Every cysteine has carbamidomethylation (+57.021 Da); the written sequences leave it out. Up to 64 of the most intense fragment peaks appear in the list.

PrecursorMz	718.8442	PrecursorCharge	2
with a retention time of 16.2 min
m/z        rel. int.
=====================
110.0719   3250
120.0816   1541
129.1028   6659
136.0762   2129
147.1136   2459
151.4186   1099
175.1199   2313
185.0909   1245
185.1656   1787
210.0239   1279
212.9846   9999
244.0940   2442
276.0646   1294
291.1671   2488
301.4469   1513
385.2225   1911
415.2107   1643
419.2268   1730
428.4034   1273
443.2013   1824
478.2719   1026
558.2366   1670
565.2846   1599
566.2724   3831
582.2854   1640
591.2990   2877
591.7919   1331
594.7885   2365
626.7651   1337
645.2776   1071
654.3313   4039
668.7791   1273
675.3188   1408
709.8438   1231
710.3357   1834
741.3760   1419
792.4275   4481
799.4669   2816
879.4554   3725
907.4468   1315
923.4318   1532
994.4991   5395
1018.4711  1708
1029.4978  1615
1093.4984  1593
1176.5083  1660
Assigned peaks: 147.11 -> y1 | 291.17 -> y3 | 419.23 -> y4 | 582.29 -> y5 | 792.43 -> y7 | 879.46 -> y8 | 994.50 -> y9 | 566.27 -> y10(2+) | 594.79 -> y11(2+) | 443.20 -> b4 | 558.24 -> b5 | 1018.47 -> b9 | 129.10 -> y1-H2O | 415.21 -> a4 | 709.84 -> precursor-H2O(2+) | 710.34 -> precursor-NH3(2+) | 185.09 -> internal-SP | 110.07 -> imm H | 120.08 -> imm F | 136.08 -> imm Y
Proposed sequence: FTGHN[Deamidated]SPLYQGSK
Confidence: confident
Monoisotopic mass: 1435.6732 Da | Cleavages seen: 9 of 12 | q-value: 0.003

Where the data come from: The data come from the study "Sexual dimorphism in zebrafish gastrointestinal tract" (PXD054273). The sample was sourced from Danio rerio. Label-free proteomics of the zebrafish gastrointestinal tract to identify proteins underlying sexual dimorphism in digestion, absorption and drug metabolism. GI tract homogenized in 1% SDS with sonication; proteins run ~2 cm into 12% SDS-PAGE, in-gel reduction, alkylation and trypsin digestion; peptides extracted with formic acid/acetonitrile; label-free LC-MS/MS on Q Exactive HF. Experimental condition: material: gastrointestinal tract. Digested with trypsin. Setup: Q Exactive HF, HCD.